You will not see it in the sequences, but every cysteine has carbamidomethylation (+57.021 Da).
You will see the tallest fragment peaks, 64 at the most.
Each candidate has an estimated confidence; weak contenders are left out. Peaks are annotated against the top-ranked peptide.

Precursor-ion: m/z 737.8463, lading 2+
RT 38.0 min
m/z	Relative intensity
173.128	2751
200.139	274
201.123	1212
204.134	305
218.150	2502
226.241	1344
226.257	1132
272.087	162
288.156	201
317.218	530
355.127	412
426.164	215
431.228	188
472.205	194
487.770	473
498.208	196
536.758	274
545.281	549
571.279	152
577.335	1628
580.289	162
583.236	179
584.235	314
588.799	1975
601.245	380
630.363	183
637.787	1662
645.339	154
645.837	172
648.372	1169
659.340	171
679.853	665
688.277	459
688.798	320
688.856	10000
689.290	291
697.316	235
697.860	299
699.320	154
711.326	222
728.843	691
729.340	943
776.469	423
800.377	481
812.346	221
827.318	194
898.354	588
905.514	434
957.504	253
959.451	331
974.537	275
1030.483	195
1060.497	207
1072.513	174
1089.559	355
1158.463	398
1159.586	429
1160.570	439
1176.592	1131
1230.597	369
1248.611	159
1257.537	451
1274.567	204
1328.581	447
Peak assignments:
ion	m/z
y2	218.150
y3	317.218
y5	577.335
y6	648.372
y7	776.469
y8	905.514
y9	1072.513
y9^2	536.758
y11	1274.567
y11^2	637.787
b2	201.123
b3	288.156
b7	827.318
b8	898.354
b9^2	498.208
b10	1158.463
b11	1257.537
b12	1328.581
y2-H2O	200.139
y9-H3PO4	974.537
y9-H3PO4^2	487.770
y10-H3PO4	1089.559
y10-H3PO4^2	545.281
y11-H3PO4	1176.592
y11-H3PO4^2	588.799
y12-H3PO4^2	645.339
b5-H3PO4	472.205
b6-H3PO4	601.245
b8-H3PO4	800.377
b10-H3PO4	1060.497
b11-H3PO4^2	580.289
b12-H3PO4	1230.597
a2	173.128
p-H3PO4^2	688.856
p-H2O^2	728.843
int. APYV	431.228
y12-H3PO4^2 13C	645.837
p-H2O^2 13C	729.340
Candidates, best first:
  SLSDS[Phospho]EKAPYVAK [near certain, 99%]
Calculated monoisotopic mass: 1473.6752 Da | Mass error: +1.9 ppm | Backbone bonds with an ion: 11 of 12 | Residues whose order the peaks leave open: S1-L2

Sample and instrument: The analysed material came from Arabidopsis thaliana. Sample details: strain: Col-0; genotype: wild type; material: root; treatment: abscisic acid (ABA); dose: 50 µM; time: 0 min; extract: phosphopeptide enrichment (HAMMOC). Digestion protease: trypsin. The fragmentation method was HCD, and the measurements were made on Q Exactive.